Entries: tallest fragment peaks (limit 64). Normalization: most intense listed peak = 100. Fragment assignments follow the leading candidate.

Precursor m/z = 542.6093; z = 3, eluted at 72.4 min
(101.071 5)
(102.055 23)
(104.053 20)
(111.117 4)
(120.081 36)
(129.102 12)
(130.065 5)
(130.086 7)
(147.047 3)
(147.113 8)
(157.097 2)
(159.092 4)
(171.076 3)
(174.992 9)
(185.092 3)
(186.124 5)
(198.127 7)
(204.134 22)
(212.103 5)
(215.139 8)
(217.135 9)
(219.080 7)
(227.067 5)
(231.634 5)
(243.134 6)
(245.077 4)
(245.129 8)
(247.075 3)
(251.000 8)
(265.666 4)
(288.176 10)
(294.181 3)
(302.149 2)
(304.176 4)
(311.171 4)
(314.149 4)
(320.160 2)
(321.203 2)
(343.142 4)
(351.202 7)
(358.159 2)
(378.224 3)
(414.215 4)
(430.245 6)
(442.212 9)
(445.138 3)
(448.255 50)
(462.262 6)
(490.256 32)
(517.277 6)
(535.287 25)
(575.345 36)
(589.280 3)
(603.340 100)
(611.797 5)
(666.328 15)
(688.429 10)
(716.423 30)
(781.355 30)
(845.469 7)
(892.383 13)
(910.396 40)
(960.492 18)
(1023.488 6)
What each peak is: 147.113 (y1+); 204.134 (y2+); 351.202 (y3+); 448.255 (y4+); 535.287 (y5+); 666.328 (y6+); 781.355 (y7+); 910.396 (y8+); 1023.488 (y9+); 304.176 (b2+); 490.256 (b3+); 603.340 (b4+); 716.423 (b5+); 845.469 (b6+); 960.492 (b7+); 129.102 (y1-H2O+); 130.086 (y1-NH3+); 186.124 (y2-H2O+); 430.245 (y4-H2O+); 517.277 (y5-H2O+); 892.383 (y8-H2O+); 462.262 (a3+); 575.345 (a4+); 688.429 (a5+); 157.097 (SP-CO internal); 185.092 (SP internal); 215.139 (IE-CO internal); 217.135 (PF-CO internal); 219.080 (MS internal); 227.067 (ED-H2O internal); 243.134 (IE internal); 245.077 (ED internal); 245.129 (PF internal); 247.075 (DM internal); 302.149 (PFG internal); 358.159 (IED internal); 102.055 (imm E); 104.053 (imm M); 120.081 (imm F); 159.092 (imm W)
Proposed peptide: RFWIIEDMSPFGK
How sure: firm, 99%
Molecular formula: C77H112N18O19S
Precursor mass error: -0.7 ppm
Cleavages seen: 11 of 12
Protein match: Zinc finger protein castor homolog 1 (CASZ1, Q86V15)
Position in protein: 1402-1414
Measured neutral mass: 1624.806 Da
Order taken from the database: R1-F2

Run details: This one is from Homo sapiens. Sample conditions: material: cells; method: Q Exactive LC-MS/MS. The data were collected using HCD fragmentation.